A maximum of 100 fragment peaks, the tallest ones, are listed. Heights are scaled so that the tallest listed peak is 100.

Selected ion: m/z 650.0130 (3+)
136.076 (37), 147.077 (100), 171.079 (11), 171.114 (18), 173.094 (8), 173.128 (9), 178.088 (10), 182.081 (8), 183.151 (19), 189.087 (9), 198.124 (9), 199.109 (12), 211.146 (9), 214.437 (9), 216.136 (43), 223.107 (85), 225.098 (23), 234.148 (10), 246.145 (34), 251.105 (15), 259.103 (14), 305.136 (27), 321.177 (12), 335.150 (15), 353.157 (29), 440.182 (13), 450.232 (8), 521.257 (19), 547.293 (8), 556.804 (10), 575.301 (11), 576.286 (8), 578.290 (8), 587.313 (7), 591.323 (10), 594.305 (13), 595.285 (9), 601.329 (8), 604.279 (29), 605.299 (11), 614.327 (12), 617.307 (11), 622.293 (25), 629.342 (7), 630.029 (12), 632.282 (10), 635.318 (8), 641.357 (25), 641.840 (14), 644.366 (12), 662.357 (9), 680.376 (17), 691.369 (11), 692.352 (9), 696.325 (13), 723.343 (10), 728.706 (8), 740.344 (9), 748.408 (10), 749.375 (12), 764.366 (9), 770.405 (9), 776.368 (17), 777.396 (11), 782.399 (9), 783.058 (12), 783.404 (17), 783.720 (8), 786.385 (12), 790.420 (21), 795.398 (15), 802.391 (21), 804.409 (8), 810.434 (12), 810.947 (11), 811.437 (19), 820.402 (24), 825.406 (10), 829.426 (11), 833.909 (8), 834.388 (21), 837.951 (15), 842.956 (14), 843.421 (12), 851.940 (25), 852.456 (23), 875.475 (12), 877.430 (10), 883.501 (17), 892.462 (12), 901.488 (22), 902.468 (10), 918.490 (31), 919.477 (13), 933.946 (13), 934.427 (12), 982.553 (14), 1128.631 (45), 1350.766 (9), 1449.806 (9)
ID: HSQPATPTPLQSRTSIVQ (99%)
Elemental formula: C83H138N26O28 | Mass error: -0.1 ppm | Share of listed intensity explained: 38% | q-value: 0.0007 | From protein: PDZ and LIM domain protein 7 (PDLIM7, Q9NR12) | Species: Homo sapiens | Observed mass: 1947.017 Da | Residues the ladder does not order: H1-S2, P4-A5, P7-T8, P9-L10, S12-R13, T14-S15
Interpreted peaks: y1 147.08, y10 1128.63, y2 246.15, y8 918.49, b3 353.16, b6-H2O 604.28, b6 622.29, b16^2+ 851.94, b8 820.40, b16^2+ isotope 852.46, b2 225.10, b17^2+ 901.49, y7 790.42, b8-H2O 802.39, b5 521.26, b15^2+ 795.40, b3-H2O 335.15, b16-H2O^2+ 842.96, a6 594.31, b17-H2O^2+ 892.46, b16-NH3^2+ 843.42, b15-H2O^2+ 786.39, b12-H2O^2+ 614.33, b13-H2O^2+ 692.35, b9-H2O^2+ 450.23, y5 547.29

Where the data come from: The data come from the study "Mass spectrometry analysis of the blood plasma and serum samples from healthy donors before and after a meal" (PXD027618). Taxon: Homo sapiens. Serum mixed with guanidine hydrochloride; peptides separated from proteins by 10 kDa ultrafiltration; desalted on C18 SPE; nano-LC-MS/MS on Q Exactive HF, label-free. No enzymatic digestion preceded the measurement of these peptides. Tandem mass spectra were obtained on Q Exactive HF.